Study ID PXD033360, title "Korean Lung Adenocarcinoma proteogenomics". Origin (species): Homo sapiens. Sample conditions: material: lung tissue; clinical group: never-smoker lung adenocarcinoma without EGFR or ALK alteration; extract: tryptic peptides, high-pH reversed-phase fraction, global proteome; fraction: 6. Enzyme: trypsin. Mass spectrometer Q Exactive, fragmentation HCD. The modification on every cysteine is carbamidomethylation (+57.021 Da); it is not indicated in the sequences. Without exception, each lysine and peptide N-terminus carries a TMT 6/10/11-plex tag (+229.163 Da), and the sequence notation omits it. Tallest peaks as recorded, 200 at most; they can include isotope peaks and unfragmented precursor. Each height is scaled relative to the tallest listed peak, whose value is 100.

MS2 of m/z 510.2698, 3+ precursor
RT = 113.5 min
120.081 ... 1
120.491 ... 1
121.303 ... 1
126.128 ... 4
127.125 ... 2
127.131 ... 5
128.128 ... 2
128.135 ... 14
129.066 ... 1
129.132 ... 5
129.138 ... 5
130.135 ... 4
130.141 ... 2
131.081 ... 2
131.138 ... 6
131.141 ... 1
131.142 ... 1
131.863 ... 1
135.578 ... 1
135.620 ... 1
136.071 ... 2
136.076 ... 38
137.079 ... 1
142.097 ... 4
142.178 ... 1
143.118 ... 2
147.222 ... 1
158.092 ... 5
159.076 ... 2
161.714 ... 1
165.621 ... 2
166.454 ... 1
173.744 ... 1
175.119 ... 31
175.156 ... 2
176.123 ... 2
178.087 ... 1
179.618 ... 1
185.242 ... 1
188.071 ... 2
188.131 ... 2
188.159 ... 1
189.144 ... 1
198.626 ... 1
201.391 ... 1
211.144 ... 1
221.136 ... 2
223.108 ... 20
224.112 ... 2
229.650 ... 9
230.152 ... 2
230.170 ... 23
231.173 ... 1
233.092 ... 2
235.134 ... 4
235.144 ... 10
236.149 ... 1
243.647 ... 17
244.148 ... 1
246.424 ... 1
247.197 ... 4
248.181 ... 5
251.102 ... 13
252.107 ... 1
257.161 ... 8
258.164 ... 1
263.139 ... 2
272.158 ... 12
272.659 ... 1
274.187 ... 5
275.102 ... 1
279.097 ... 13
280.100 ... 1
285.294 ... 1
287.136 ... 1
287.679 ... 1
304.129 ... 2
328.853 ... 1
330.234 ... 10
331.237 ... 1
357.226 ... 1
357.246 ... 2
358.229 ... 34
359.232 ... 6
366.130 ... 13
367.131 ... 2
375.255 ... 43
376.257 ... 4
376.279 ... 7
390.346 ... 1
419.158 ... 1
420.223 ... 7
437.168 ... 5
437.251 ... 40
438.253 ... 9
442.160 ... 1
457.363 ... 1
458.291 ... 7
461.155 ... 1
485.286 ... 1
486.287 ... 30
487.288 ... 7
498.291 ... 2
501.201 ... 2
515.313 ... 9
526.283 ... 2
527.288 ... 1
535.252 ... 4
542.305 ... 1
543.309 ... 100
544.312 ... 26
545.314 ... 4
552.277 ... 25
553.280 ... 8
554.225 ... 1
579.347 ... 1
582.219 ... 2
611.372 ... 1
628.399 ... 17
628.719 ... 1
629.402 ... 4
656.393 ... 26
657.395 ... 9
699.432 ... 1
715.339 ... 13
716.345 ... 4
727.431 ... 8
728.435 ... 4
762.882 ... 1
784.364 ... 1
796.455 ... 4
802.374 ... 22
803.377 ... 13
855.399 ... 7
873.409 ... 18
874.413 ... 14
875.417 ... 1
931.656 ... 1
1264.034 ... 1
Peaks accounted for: 126.128: reporter ion, 127.125: reporter ion, 127.131: reporter ion, 128.128: reporter ion, 128.135: reporter ion, 129.132: reporter ion, 129.138: reporter ion, 130.135: reporter ion, 130.141: reporter ion, 131.081: int AS-CO, 131.138: reporter ion, 131.141: reporter ion, 131.142: reporter ion, 136.076: imm Y, 137.079: imm Y iso1, 158.092: y1-NH3, 159.076: int AS, 175.119: y1, 176.123: y1 iso1, 223.108: int SY-CO, 224.112: int SY-CO iso1, 230.170: intact tag, 231.173: intact tag iso1, 233.092: int SY-H2O, 235.144: int YV-CO, 236.149: int YV-CO iso1, 251.102: int SY, 252.107: int SY iso1, 257.161: y2-NH3, 258.164: y2-NH3 iso1, 263.139: int YV, 272.158: int LAS, 274.187: y2, 279.097: int YD, 280.100: int YD iso1, 330.234: a1, 331.237: a1 iso1, 358.229: b1, 359.232: b1 iso1, 366.130: int SYD, 367.131: int SYD iso1, 420.223: y3-NH3, 437.168: int ASYD, 437.251: y3, 438.253: y3 iso1, 442.160: int YDY, 458.291: a2, 486.287: b2, 487.288: b2 iso1, 515.313: a3, 526.283: b3-NH3, 527.288: b3-NH3 iso1, 535.252: y4-NH3, 543.309: b3, 544.312: b3 iso1, 545.314: b3 iso2, 552.277: y4, 553.280: y4 iso1, 628.399: a4, 629.402: a4 iso1, 656.393: b4, 657.395: b4 iso1, 699.432: a5, 715.339: y5, 716.345: y5 iso1, 727.431: b5, 728.435: b5 iso1, 784.364: y6-H2O, 796.455: b6-H2O, 802.374: y6, 803.377: y6 iso1, 855.399: y7-H2O, 873.409: y7, 874.413: y7 iso1, 875.417: y7 iso2
Leading candidate: QQGLASYDYVR [99%]
Formula: C65[13C]4H106N17[15N]O21
Calculated monoisotopic mass: 1527.7884 Da
Matched intensity: 83%
Protein match: Plectin (PLEC, Q15149)
Protein's organism: Homo sapiens
Observed mass: 1527.788 Da
Residues whose order the peaks leave open: none